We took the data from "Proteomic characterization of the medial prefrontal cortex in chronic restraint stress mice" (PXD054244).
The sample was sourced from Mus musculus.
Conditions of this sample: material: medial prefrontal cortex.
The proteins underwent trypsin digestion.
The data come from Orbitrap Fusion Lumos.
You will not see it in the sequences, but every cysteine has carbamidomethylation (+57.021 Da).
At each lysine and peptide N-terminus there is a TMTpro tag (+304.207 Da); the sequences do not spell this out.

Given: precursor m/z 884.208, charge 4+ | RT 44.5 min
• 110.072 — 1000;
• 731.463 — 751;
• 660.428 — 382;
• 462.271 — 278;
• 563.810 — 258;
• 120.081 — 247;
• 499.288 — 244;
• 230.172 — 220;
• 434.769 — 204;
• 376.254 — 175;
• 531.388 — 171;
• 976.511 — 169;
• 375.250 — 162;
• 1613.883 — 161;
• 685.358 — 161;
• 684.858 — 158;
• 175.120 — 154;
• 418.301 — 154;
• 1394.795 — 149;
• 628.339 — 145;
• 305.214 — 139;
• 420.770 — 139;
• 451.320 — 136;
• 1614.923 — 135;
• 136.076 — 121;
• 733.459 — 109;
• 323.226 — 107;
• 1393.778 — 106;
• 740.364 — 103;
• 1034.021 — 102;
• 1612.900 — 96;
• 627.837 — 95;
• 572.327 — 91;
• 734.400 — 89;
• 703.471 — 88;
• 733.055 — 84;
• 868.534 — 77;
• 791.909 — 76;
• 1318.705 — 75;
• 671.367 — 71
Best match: LLEAHEEQNVDSYTEAVKEYDSISR
Assignment confidence: very strong, 99%
Modifications: only the fixed ones
Calculated monoisotopic mass: 3532.7819 Da
Bond coverage: 14 of 24
Taxon: Mus musculus
Neutral mass: 3532.803 Da
Order not fixed by the main ion series: S12-E19, Y20-D21, S22-S24
Peak identities: {"110.072": "imm. H", "731.463": "b4", "660.428": "b3", "462.271": "y4", "563.810": "b7^2", "499.288": "b6^2", "434.769": "b5^2", "531.388": "b2", "976.511": "y14^2", "685.358": "b9^2 M+1", "684.858": "b9^2", "175.120": "y1", "418.301": "b1", "628.339": "b8^2 M+1", "305.214": "whole tag", "136.076": "imm. Y", "740.364": "y6", "1034.021": "y15^2", "627.837": "b8^2", "734.400": "b10^2", "703.471": "a4", "868.534": "b5", "791.909": "b11^2"}